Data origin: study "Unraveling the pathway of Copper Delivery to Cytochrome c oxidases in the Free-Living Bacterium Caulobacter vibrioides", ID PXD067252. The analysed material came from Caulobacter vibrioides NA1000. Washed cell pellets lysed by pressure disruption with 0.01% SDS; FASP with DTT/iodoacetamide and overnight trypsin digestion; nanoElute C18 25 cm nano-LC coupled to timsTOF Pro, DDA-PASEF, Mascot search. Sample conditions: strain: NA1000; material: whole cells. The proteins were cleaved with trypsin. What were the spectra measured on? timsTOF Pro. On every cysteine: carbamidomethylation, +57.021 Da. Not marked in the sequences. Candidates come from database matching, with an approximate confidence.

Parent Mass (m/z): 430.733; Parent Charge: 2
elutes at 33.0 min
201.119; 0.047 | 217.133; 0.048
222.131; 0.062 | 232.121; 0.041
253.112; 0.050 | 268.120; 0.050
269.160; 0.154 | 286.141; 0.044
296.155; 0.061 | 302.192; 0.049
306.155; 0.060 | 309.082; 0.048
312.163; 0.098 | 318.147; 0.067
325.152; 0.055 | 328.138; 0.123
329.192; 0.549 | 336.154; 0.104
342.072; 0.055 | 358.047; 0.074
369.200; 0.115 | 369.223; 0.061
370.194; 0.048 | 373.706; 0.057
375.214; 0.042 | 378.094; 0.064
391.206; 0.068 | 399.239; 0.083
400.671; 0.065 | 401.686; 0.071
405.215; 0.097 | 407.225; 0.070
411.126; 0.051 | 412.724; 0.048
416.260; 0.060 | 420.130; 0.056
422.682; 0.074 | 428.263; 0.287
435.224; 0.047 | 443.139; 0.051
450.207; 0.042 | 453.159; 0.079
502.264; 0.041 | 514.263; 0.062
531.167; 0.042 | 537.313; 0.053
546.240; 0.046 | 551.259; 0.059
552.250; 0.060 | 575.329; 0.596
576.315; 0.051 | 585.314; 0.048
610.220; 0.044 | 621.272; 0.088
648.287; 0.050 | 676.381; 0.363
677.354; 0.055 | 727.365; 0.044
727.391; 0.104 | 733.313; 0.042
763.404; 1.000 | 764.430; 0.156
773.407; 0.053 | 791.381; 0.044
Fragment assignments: 329.192 -> y3 +PGR; 428.263 -> y4 +V; 575.329 -> y5 +F; 676.381 -> y6 +T; 763.404 -> y7 +S; 286.141 -> b3 +PST; 312.163 -> y3-NH3; 514.263 -> b5-H2O; 318.147 -> int STF-H2O; 336.154 -> int STF; 435.224 -> int STFV
Ranked matches:
#1 PSTFVPGR 0.99
Modifications: none
Formula: C39H61N11O11
Intensity explained: 49%
Backbone bonds with an ion: 5 of 7
Source protein: 7-cyano-7-deazaguanine synthase (queC, B8H3X3)
Protein positions: 102-109
Observed mass: 859.451 Da
Termini: one end was not made by the enzyme
Residues the ladder does not order: P6-R8